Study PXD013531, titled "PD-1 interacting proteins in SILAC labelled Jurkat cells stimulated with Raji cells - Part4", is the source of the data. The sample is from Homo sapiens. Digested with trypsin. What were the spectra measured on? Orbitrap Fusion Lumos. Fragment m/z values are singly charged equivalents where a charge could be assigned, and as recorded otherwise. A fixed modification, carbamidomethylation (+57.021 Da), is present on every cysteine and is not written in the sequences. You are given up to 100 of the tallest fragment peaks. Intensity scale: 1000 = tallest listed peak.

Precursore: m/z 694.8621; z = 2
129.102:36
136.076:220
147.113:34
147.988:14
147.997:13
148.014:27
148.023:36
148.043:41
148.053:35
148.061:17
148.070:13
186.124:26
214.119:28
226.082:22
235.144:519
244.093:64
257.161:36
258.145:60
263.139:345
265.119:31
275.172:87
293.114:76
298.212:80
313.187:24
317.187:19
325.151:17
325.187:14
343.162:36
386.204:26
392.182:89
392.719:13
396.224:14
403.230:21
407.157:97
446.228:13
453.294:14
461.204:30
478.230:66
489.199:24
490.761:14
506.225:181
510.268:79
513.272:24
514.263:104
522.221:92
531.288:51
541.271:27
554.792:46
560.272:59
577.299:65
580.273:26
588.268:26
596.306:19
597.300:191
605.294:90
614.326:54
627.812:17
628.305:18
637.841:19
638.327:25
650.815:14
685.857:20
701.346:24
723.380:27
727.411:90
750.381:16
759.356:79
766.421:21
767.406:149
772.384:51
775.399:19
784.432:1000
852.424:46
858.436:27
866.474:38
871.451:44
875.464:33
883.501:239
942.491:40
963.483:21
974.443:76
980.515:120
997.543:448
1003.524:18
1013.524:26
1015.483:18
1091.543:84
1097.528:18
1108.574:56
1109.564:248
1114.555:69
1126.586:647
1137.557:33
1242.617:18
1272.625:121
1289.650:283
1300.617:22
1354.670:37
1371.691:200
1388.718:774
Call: DQSIVALGWSGAGK, probability 0.80
Observed mass: 1387.710 Da
Fragment annotation:
784.43 b8
1388.72 precursor
767.41 b8-NH3
727.41 b7
605.29 y6
275.17 y3
1114.56 b11
244.09 b2
258.15 y3-NH3
614.33 b6
257.16 y3-H2O
129.10 y1-H2O
147.11 y1
186.12 y2-H2O
588.27 y6-NH3
226.08 b2-H2O
766.42 b8-H2O
685.86 precursor-H2O^2+
775.40 y8
596.31 b6-H2O
1242.62 b13
1097.53 b11-NH3